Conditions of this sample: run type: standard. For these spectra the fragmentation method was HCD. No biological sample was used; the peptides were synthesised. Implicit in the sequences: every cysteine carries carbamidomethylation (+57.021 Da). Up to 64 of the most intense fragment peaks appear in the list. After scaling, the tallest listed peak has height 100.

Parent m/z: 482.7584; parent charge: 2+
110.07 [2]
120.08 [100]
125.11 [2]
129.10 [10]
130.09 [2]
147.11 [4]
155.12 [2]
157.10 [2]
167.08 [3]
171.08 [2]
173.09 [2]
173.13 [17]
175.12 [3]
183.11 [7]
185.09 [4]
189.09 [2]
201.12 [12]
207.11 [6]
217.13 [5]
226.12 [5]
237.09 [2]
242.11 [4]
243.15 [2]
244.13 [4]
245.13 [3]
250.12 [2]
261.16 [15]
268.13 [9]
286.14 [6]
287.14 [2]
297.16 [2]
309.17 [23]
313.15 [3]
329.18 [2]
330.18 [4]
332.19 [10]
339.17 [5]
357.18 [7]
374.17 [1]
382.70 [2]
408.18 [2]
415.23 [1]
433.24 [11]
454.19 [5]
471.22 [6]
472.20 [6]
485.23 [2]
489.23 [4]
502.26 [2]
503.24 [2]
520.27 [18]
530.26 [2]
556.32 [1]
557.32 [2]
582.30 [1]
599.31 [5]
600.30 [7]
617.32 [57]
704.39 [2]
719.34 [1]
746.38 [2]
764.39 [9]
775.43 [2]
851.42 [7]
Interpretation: LSFPSTANK
Match confidence: confident
Mods: none | Chemical formula: C43H69N11O14 | Explained intensity: 85% | Bond coverage: 8 of 8 | Neutral mass: 963.502 Da
What each peak is: 120.08 -> imm F; 129.10 -> y1-H2O; 130.09 -> y1-NH3; 147.11 -> y1; 157.10 -> int PS-CO; 167.08 -> int PS-H2O; 171.08 -> int ST-H2O; 173.09 -> int TA; 173.13 -> a2; 183.11 -> b2-H2O; 185.09 -> int PS; 189.09 -> int ST; 201.12 -> b2; 217.13 -> int FP-CO; 243.15 -> y2-H2O; 244.13 -> y2-NH3; 245.13 -> int FP; 261.16 -> y2; 268.13 -> int PST-H2O; 286.14 -> int PST; 287.14 -> int TAN; 309.17 -> y6(2+); 330.18 -> b3-H2O; 332.19 -> y3; 357.18 -> int PSTA; 374.17 -> int STAN; 382.70 -> y7(2+); 415.23 -> y4-H2O; 433.24 -> y4; 471.22 -> int PSTAN; 502.26 -> y5-H2O; 503.24 -> y5-NH3; 520.27 -> y5; 599.31 -> y6-H2O; 600.30 -> y6-NH3; 617.32 -> y6; 746.38 -> y7-H2O; 764.39 -> y7; 851.42 -> y8